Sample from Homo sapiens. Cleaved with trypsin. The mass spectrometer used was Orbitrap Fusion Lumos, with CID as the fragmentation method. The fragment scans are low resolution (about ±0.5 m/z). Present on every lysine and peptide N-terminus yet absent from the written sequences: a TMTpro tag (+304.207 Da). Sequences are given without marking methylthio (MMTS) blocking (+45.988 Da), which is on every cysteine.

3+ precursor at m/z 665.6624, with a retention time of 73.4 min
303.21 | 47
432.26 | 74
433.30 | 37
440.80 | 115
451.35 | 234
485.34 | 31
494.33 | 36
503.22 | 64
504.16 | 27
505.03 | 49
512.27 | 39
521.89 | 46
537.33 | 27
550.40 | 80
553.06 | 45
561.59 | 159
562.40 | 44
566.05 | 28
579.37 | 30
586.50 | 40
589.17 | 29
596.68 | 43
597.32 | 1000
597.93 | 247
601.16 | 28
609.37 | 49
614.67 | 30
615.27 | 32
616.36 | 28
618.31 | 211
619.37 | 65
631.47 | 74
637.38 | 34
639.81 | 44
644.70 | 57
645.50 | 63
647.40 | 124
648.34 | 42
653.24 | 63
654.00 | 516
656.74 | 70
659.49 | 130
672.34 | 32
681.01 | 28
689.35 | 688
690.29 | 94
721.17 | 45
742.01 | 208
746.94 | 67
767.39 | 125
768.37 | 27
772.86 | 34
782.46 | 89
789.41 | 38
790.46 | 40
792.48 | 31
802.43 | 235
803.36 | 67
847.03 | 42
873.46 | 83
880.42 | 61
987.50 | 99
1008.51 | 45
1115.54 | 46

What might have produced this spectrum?
  QCANLQNAIADAEQR (very strong)

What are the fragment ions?
303.21 -> y2+, 432.26 -> y3+, 503.22 -> y4+, 618.31 -> y5+, 689.35 -> y6+, 802.43 -> y7+, 873.46 -> y8+, 987.50 -> y9+, 494.33 -> y9++, 1115.54 -> y10+, 653.24 -> b3+, 767.39 -> b4+, 880.42 -> b5+, 440.80 -> b5++, 1008.51 -> b6+, 561.59 -> b7++, 597.32 -> b8++, 654.00 -> b9++, 746.94 -> b11++, 504.16 -> y4+ isotope, 619.37 -> y5+ isotope, 690.29 -> y6+ isotope, 768.37 -> b4+ isotope, 803.36 -> y7+ isotope

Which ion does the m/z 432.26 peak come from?
The peak at m/z 432.26 is the ion y3+, which here means the last 3 residues (EQR), charge 1+.